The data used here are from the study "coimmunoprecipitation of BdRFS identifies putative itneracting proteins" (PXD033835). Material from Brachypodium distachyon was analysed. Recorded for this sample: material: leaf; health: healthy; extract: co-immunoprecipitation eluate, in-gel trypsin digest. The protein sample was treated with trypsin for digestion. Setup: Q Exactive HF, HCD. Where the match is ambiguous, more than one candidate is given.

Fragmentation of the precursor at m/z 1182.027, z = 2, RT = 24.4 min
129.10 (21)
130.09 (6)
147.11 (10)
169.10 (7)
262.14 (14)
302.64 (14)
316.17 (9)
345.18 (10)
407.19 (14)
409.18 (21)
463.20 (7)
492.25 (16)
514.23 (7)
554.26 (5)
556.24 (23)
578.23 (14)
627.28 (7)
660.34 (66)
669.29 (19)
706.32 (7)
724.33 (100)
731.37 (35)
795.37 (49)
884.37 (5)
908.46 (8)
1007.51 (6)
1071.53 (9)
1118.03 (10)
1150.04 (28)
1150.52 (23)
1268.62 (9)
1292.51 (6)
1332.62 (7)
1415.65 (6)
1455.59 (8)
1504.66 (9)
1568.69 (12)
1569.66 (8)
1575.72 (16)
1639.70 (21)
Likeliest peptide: KYDFDNTM[+15.9949]GGFYIAPAFM[+15.9949]DK
ID confidence: high
PTMs: oxidation on M8 and oxidation on M18; Calculated monoisotopic mass: 2362.0286 Da; Explained intensity: 83%; Bonds covered: 14 of 19; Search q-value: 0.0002; Order not shown by the fragments: K1-D3, N6-T7, G9-F11
What each peak is:
m/z 129.10: y1-H2O+
m/z 130.09: y1-NH3+
m/z 147.11: y1+
m/z 169.10: int(AP)
m/z 262.14: y2+
m/z 316.17: int(PAF)
m/z 345.18: y3-CH4SO+
m/z 407.19: b3+
m/z 409.18: y3+
m/z 463.20: int(PAFM[+15.9949])
m/z 492.25: y4-CH4SO+
m/z 554.26: b4+
m/z 556.24: y4+
m/z 578.23: int(PAFM[+15.9949]D)
m/z 627.28: y5+
m/z 660.34: y6-CH4SO+
m/z 669.29: b5+
m/z 706.32: y6-H2O+
m/z 724.33: y6+
m/z 731.37: y7-CH4SO+
m/z 795.37: y7+
m/z 884.37: b7+
m/z 908.46: y8+
m/z 1071.53: y9+
m/z 1268.62: y12-CH4SO+
m/z 1292.51: b11+
m/z 1332.62: y12+
m/z 1455.59: b12+
m/z 1568.69: b13+
m/z 1575.72: b14-CH4SO+
m/z 1639.70: b14+